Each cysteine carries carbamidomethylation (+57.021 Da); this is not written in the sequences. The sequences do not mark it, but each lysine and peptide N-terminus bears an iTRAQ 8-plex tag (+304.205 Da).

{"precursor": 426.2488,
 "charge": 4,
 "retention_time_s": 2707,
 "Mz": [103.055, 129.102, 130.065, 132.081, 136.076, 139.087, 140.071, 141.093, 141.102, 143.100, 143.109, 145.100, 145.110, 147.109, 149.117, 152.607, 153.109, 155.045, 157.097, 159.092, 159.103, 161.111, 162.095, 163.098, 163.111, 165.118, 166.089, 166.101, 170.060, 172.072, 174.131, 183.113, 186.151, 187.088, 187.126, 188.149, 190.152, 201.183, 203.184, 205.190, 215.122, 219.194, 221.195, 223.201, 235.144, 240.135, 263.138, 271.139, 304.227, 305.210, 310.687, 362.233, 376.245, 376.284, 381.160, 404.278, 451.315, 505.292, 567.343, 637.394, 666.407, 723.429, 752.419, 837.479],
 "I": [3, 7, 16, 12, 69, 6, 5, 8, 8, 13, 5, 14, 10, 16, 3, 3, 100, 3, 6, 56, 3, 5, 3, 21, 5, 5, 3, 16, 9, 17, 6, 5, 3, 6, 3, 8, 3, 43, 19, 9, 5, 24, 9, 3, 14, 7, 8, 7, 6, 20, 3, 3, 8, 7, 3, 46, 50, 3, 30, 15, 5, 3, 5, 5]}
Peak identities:
Imm-Y 136.076
Imm-W 159.092
y1 451.315
b1 404.278
b2 567.343
intact tag 305.210
y2 637.394
VGN internal 271.139
a1 376.284
y3 752.419
b3 666.407
b5 837.479
y2-17^2 310.687
b4 723.429
Candidate: VYVGNLDWK - 50%; or VYVGNIDWK - 50%
Leucine and isoleucine cannot be told apart here.

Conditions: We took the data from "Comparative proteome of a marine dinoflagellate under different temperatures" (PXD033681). The biological source of the sample is Prorocentrum donghaiense. Sample conditions: material: cells; medium: K medium in filtered seawater (30 psu); itraq mix: 19, 22, 25 and 28 °C, two biological replicates each. Peptides were produced with trypsin as the protease. The measurements used Q Exactive as the mass spectrometer and HCD for fragmentation.